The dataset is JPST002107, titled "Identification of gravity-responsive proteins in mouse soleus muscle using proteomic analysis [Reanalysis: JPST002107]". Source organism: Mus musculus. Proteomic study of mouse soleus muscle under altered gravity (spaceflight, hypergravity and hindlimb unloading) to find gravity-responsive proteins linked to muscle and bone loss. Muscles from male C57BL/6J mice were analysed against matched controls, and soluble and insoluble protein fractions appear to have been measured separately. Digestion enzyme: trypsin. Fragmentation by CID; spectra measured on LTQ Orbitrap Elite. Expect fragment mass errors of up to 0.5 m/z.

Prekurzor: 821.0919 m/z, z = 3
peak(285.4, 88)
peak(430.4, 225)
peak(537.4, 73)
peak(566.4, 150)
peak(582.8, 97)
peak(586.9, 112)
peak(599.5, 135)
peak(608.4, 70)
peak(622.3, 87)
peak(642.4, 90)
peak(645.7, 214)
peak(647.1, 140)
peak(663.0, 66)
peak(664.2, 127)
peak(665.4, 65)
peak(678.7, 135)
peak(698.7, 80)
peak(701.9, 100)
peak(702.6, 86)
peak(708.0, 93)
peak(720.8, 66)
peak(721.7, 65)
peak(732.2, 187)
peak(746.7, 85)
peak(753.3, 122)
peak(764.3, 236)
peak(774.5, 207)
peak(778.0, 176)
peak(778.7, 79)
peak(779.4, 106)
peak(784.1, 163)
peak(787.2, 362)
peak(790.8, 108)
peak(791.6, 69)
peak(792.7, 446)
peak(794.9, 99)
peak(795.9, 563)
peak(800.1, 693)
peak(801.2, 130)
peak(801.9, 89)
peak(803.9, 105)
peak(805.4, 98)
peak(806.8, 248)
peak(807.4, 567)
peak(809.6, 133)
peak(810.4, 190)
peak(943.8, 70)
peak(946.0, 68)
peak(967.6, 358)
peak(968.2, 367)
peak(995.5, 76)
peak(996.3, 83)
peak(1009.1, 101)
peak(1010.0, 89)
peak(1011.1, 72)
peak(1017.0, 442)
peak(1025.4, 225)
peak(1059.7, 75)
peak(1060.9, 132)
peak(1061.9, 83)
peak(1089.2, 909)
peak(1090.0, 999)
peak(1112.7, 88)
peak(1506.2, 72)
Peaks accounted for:
mz,ion
430.4,y4
967.6,y17++
645.7,y17+++
1025.4,y18++ +D
1060.9,y19++ +A
1089.2,y20++ +G
285.4,b2 +LK(carb)
663.0,b12++
698.7,b13++ +A
1017.0,b18++
608.4,b6-NH3
Leading candidate: LK(carb)GADPEETILNAFKVFDPEGK, doubtful, 25%; (carb)-LKGADPEETILNAFKVFDPEGK, doubtful, 15%
The fragments leave the site open.
Measured neutral mass: 2460.254 Da